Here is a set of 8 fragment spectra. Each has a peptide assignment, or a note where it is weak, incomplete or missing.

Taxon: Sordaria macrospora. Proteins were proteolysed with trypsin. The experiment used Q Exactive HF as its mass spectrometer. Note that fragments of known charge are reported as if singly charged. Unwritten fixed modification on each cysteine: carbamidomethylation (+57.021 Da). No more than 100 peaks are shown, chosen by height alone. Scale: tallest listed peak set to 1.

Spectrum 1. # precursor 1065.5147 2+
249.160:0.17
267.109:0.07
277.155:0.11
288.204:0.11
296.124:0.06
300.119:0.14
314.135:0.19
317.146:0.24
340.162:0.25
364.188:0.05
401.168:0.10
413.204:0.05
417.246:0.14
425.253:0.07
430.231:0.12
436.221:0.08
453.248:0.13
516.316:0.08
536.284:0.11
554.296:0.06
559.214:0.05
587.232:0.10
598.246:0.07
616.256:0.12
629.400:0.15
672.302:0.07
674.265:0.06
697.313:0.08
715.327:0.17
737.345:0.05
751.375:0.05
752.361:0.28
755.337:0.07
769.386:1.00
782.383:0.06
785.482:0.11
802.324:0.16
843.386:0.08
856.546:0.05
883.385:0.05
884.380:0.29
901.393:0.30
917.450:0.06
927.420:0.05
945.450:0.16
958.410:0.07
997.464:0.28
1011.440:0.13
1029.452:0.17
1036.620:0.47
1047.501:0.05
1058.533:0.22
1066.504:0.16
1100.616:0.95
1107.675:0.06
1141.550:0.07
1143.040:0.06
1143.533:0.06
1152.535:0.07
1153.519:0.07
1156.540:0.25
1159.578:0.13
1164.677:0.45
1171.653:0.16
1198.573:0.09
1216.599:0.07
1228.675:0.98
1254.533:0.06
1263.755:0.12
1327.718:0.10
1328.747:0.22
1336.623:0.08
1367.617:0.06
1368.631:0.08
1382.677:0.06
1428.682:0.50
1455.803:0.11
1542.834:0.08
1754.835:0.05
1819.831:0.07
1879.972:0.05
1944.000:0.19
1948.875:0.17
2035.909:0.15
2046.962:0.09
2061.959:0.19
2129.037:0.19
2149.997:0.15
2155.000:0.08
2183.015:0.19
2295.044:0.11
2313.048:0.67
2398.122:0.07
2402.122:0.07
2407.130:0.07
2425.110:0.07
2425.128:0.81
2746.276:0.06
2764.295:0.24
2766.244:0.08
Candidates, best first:
* ADPTDSSQVGAPM[Oxidation]AGVLVELR isolated at M+1, probability 0.90
Ion assignments:
288.204	y2
296.124	int. DPT-H2O
314.135	int. DPT
401.168	int. PTDS
417.246	y3
516.316	y4
587.232	b6
616.256	int. PTDSSQ
629.400	y5
674.265	b7
802.324	b8
883.385	b9-H2O
901.393	b9
958.410	b10
1011.440	b11-H2O
1029.452	b11
1036.620	y10-CH4SO
1100.616	y10
1164.677	y12-CH4SO
1171.653	y11
1228.675	y12
1455.803	y14
1542.834	y15

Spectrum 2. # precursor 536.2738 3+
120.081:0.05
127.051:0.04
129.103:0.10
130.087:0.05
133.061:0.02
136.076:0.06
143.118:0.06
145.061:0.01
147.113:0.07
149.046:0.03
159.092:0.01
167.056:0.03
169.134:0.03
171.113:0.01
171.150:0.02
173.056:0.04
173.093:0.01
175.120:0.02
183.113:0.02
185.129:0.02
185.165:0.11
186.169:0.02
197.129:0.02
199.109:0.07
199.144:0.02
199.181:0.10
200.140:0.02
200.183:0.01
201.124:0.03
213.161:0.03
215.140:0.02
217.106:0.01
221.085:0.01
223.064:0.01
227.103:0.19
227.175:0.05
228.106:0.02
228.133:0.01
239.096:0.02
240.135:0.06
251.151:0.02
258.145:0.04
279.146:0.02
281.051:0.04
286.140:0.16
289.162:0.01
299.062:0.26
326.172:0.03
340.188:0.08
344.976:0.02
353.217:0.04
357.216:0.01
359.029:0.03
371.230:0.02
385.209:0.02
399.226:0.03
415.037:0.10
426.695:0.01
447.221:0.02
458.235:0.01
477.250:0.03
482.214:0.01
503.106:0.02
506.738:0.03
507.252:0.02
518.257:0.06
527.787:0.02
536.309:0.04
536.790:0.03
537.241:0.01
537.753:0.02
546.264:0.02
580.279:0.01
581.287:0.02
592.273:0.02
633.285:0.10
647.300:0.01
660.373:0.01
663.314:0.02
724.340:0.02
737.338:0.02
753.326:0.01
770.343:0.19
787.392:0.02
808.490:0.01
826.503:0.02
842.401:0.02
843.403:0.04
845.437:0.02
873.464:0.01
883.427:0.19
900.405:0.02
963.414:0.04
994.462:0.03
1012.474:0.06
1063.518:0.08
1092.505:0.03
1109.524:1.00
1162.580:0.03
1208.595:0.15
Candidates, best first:
* GDIIVPELHDAS[Formyl]GQK, probability 0.85
Ion assignments:
129.103	y1-H2O
130.087	y1-NH3
145.061	a2
147.113	y1
169.134	int. VP-CO
173.056	b2
185.165	int. IV-CO
186.169	int. IV-CO isotope
197.129	int. VP
199.109	int. PE-CO
199.181	int. II-CO
200.183	int. II-CO isotope
213.161	int. IV
227.103	int. PE
227.175	int. II
228.106	int. PE isotope
251.151	int. LH
258.145	a3
286.140	b3
326.172	int. VPE
340.188	int. PEL
371.230	a4
399.226	b4
447.221	y4
506.738	y9++
518.257	y5
546.264	y10-H2O++
592.273	int. PELHD
633.285	y6
663.314	int. PELHDA
770.343	y7
883.427	y8
994.462	y9-H2O
1012.474	y9
1092.505	y10-NH3
1109.524	y10
1208.595	y11

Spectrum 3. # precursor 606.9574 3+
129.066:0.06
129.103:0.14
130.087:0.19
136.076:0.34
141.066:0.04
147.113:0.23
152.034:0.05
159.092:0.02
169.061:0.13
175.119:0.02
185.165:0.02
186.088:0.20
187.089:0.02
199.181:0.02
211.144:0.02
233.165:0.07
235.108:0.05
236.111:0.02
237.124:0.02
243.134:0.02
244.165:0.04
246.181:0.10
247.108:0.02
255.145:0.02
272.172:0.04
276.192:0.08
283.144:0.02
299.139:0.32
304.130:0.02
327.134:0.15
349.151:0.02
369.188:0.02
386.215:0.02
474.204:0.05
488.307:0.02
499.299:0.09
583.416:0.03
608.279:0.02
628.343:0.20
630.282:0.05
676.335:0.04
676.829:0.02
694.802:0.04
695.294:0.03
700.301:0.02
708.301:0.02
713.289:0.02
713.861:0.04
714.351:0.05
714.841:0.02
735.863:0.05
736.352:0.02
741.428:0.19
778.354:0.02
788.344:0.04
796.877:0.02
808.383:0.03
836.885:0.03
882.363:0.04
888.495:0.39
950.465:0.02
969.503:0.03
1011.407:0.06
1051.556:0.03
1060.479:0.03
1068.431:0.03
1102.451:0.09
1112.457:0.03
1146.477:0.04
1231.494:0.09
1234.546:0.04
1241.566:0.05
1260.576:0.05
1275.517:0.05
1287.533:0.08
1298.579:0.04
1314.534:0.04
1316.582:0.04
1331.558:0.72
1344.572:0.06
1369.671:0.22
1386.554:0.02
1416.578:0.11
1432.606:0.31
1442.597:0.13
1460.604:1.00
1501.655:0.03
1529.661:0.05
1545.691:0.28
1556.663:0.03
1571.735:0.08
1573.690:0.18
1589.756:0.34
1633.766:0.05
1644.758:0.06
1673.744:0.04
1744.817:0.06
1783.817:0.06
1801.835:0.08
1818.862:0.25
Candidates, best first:
* GQYTPVGAYLAGDEIVK and a calcium ion in place of two protons (+37.947 Da), position not fixed by the fragments, probability 0.40
Ion assignments:
129.066	int. GA
129.103	y1-H2O
130.087	y1-NH3
136.076	imm Y
147.113	y1
169.061	b2-NH3
186.088	b2
187.089	b2 isotope
235.108	int. AY
236.111	int. AY isotope
243.134	int. EI
246.181	y2
349.151	b3
488.307	y4
676.335	y13-H2O++
735.863	y14++
808.383	y15-H2O++
1314.534	b13-NH3
1331.558	b13
1369.671	y13
1432.606	a14
1442.597	b14-H2O
1460.604	b14
1545.691	a15
1556.663	b15-NH3
1573.690	b15
1744.817	y16-NH3
1818.862	p

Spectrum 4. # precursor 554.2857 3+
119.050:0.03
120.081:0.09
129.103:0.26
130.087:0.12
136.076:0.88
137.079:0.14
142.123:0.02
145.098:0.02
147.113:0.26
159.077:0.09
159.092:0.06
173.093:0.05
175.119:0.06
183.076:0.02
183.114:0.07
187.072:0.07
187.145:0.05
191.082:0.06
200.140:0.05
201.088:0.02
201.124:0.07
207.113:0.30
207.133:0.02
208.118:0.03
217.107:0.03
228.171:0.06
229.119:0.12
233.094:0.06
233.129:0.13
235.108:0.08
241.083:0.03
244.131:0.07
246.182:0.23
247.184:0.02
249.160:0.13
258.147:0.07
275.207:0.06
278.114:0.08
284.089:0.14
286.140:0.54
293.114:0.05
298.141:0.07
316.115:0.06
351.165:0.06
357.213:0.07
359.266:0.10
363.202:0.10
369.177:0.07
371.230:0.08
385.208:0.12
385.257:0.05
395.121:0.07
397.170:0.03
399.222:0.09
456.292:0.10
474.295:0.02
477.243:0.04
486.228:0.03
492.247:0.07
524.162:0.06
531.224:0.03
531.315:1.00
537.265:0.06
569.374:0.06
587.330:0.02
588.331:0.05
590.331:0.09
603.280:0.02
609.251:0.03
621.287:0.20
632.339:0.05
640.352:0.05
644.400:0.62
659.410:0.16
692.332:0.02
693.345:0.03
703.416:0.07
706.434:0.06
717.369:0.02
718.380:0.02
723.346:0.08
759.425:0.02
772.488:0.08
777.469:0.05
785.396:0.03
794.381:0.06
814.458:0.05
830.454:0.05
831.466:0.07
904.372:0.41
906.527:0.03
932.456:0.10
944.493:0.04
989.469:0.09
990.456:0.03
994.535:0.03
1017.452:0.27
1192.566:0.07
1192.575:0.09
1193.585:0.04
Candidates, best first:
* KAYEEAN[Ammonia-loss]DLLGDIVK, probability 0.75
Ion assignments:
129.103	y1-H2O
130.087	y1-NH3
136.076	imm Y
137.079	imm Y isotope
147.113	y1
173.093	int. EA-CO
183.076	int. EA-H2O
183.114	b2-NH3
200.140	b2
201.088	int. EA
201.124	int. DL-CO
207.113	int. AY-CO
208.118	int. AY-CO isotope
228.171	y2-H2O
229.119	int. DL
235.108	int. AY
246.182	y2
247.184	y2 isotope
284.089	int. AN[Ammonia-loss]D
286.140	int. LGD
293.114	int. YE
359.266	y3
363.202	b3
385.208	int. GDIV
397.170	int. AN[Ammonia-loss]DL
399.222	int. DLLG
474.295	y4
492.247	b4
531.315	y5
603.280	b5-H2O
621.287	b5
644.400	y6
692.332	b6
904.372	b8
1017.452	b9

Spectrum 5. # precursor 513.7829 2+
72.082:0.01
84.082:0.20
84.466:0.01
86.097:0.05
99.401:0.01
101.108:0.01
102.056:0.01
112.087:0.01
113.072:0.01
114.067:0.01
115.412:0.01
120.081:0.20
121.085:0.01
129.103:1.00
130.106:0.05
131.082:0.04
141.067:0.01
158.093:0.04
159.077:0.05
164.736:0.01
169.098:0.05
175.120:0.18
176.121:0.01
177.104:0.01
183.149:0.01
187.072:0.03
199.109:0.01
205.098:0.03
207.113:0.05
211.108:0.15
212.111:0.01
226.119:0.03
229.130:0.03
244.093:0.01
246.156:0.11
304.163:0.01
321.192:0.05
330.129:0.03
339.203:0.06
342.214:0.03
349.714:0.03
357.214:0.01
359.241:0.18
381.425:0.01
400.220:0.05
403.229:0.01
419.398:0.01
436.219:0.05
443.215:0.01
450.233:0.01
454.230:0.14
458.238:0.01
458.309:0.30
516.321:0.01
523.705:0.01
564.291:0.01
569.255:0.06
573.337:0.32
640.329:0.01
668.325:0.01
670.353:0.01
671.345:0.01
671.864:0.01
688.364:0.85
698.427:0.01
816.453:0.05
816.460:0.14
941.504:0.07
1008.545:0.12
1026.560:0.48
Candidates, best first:
* LN[Ammonia-loss]KDDVLAR, probability 0.75
Ion assignments:
72.082	imm V
84.082	imm K-NH3
86.097	imm L/I
101.108	imm K
112.087	imm R-NH3
158.093	y1-NH3
175.120	y1
176.121	y1 isotope
211.108	b2
212.111	b2 isotope
226.119	int. N[Ammonia-loss]K
229.130	y2-NH3
246.156	y2
321.192	b3-H2O
330.129	int. DDV
339.203	b3
342.214	y3-NH3
359.241	y3
400.220	y7-NH3++
436.219	b4-H2O
443.215	int. DDVL
454.230	b4
458.309	y4
569.255	b5
573.337	y5
640.329	a6
668.325	b6
670.353	y6-H2O
688.364	y6
816.460	y7
1026.560	p

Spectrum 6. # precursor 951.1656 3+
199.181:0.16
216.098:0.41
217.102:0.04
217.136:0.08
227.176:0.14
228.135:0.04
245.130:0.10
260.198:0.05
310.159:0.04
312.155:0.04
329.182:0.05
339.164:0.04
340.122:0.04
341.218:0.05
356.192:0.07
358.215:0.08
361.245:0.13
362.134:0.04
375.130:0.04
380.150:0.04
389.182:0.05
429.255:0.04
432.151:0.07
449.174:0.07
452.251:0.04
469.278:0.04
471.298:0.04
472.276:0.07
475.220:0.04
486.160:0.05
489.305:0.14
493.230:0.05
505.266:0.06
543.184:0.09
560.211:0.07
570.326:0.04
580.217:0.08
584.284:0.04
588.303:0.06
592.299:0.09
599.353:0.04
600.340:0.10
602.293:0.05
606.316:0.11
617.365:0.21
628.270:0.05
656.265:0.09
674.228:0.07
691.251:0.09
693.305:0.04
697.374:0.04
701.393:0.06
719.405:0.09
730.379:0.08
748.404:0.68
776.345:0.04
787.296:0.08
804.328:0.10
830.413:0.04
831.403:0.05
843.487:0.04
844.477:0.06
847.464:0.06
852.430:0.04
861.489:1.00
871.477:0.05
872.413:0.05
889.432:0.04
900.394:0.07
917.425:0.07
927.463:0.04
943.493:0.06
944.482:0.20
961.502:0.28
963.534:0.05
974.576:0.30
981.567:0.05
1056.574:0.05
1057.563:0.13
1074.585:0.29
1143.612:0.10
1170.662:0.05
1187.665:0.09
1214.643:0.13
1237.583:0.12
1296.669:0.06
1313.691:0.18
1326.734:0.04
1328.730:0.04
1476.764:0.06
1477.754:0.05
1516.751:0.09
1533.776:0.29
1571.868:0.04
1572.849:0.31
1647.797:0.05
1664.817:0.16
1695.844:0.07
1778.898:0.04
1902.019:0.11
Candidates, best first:
* LLYDTLQNILMGYD[Dehydrated]NQIIMQQTLK, probability 0.85
Ion assignments:
199.181	a2
227.176	b2
228.135	int. NI
260.198	y2
341.218	int. NIL
356.192	int. LQN
358.215	int. ILM
361.245	y3
375.130	int. YD[Dehydrated]N
432.151	int. GYD[Dehydrated]N
469.278	int. LQNI
471.298	y4-H2O
472.276	y4-NH3
489.305	y4
493.230	int. LYDT
505.266	b4
588.303	b5-H2O
599.353	y5-H2O
600.340	y5-NH3
606.316	b5
617.365	y5
701.393	b6-H2O
719.405	b6
748.404	y6
847.464	b7
861.489	y7
943.493	b8-H2O
944.482	b8-NH3
961.502	b8
974.576	y8
1056.574	b9-H2O
1057.563	b9-NH3
1074.585	b9
1187.665	b10
1296.669	y11-NH3
1313.691	y11
1476.764	y12
1516.751	y13-NH3
1533.776	y13
1647.797	y14-NH3
1664.817	y14

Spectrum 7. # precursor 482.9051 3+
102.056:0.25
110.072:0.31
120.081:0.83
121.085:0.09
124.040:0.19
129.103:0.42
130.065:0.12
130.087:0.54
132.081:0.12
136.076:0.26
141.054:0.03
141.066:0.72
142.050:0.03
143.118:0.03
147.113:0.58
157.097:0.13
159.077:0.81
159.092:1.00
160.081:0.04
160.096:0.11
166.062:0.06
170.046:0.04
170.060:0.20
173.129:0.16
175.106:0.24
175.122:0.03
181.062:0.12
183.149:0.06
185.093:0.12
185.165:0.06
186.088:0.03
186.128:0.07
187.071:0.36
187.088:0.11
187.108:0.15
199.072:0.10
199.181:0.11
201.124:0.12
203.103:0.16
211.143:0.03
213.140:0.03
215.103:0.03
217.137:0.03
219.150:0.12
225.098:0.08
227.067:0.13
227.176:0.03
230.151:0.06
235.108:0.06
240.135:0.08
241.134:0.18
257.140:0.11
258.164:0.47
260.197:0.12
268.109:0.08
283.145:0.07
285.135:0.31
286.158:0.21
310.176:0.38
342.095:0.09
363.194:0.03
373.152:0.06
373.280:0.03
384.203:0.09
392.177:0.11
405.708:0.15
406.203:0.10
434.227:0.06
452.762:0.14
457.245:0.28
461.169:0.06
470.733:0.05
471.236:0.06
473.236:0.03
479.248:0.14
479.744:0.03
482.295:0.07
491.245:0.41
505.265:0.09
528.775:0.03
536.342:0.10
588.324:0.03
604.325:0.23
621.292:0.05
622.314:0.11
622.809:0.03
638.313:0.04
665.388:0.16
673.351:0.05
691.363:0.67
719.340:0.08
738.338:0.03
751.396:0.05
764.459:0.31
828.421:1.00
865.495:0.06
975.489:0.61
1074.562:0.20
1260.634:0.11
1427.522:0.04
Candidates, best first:
* GEWVFHSIGGT[Formyl]TK, probability 0.80
* GEWVFHSIGGTT[Formyl]K, probability 0.10
Ion assignments (first sequence):
102.056	imm E
110.072	imm H
120.081	imm F
121.085	imm F isotope
129.103	y1-H2O
130.087	y1-NH3
147.113	y1
159.077	a2
159.092	imm W
160.081	a2 isotope
160.096	imm W isotope
173.129	int. SI-CO
187.071	b2
201.124	int. SI
225.098	int. HS
230.151	y2-H2O
257.140	int. FH-CO
285.135	int. FH
286.158	int. WV
373.152	b3
384.203	int. VFH
405.708	y8-H2O++
406.203	y8-NH3++
434.227	y4
471.236	int. VFHS
473.236	y5-H2O
479.248	y9-H2O++
491.245	y5
528.775	y10-H2O++
604.325	y6
622.314	y11-NH3++
673.351	y7-H2O
691.363	y7
738.338	b6-H2O
828.421	y8
975.489	y9
1074.562	y10
1260.634	y11

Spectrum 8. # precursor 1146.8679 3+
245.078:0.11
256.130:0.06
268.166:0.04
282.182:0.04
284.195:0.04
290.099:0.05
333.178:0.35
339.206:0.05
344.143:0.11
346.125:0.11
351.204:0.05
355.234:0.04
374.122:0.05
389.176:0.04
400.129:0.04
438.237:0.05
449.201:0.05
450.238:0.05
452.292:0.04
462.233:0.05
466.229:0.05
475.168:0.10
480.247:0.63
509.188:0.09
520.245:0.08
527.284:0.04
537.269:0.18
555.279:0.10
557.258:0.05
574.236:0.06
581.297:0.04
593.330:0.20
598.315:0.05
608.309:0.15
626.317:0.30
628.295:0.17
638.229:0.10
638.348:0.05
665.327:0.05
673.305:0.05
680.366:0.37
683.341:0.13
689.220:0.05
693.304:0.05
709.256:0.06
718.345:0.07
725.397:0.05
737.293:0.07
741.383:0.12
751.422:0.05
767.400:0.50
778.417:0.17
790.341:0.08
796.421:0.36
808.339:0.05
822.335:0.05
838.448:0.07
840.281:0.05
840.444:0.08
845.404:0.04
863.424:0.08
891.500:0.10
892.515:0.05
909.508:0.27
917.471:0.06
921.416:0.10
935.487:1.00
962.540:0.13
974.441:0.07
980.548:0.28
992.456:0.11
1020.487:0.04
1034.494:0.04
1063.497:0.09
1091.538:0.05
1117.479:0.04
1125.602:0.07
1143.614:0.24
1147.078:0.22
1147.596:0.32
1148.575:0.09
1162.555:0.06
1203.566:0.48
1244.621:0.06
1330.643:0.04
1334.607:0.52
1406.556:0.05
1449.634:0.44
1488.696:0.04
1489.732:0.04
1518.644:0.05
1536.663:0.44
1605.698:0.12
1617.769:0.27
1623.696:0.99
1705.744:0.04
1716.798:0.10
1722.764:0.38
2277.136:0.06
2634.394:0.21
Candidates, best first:
* ASEGPLAGILAYTEDEVVSSDMN[Ammonia-loss]GNPASSIFDAK, probability 0.35
* ASEGPLAGILAYTEDEVVSSDMNGN[Ammonia-loss]PASSIFDAK, probability 0.35
Ion assignments (first sequence):
245.078	int. ED
256.130	int. PAS
268.166	int. GPL
282.182	int. PLA
284.195	int. GIL
290.099	int. SSD
333.178	y3
339.206	int. GPLA
346.125	int. TED
355.234	int. LAGI
374.122	int. EDE
400.129	int. MN[Ammonia-loss]GN
462.233	y4-H2O
475.168	int. TEDE
480.247	y4
509.188	int. YTED
527.284	a6
537.269	b6-H2O
555.279	b6
593.330	y5
608.309	b7-H2O
626.317	b7
665.327	b8-H2O
680.366	y6
683.341	b8
767.400	y7
778.417	b9-H2O
796.421	b9
891.500	b10-H2O
909.508	b10
917.471	y9-H2O
935.487	y9
962.540	b11-H2O
980.548	b11
1125.602	b12-H2O
1143.614	b12
1203.566	y12
1334.607	y13
1449.634	y14
1518.644	y15-H2O
1536.663	y15
1605.698	y16-H2O
1617.769	b16
1623.696	y16
1705.744	y17-NH3
1722.764	y17